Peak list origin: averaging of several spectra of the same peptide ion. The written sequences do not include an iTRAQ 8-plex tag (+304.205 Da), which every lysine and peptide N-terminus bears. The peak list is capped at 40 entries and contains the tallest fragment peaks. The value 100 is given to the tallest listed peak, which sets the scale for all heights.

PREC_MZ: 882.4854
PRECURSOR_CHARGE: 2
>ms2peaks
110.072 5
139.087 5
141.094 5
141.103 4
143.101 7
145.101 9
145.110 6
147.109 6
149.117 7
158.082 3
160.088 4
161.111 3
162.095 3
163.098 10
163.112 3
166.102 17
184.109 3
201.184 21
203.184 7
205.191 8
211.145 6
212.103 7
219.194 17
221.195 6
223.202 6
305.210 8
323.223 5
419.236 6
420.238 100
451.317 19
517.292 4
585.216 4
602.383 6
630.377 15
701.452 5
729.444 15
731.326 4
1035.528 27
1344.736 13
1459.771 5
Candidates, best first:
* DPLVPEENDK [confident]
Modified residues: only the fixed ones
Calculated mass: 1762.9563 Da
Share of listed intensity explained: 53%
From protein: DNA-directed RNA polymerase subunit omega (rpoZ, P0A800)
Species: Escherichia coli
Peak labels: {"420.238": "b1", "1035.528": "y6", "451.317": "y1", "630.377": "b3", "729.444": "b4", "1344.736": "y9", "305.210": "tag ion", "602.383": "a3", "211.145": "internal PL", "701.452": "a4", "585.216": "internal PEEND", "517.292": "b2"}

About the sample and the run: The sample was obtained from Escherichia coli. Fragmentation type: HCD.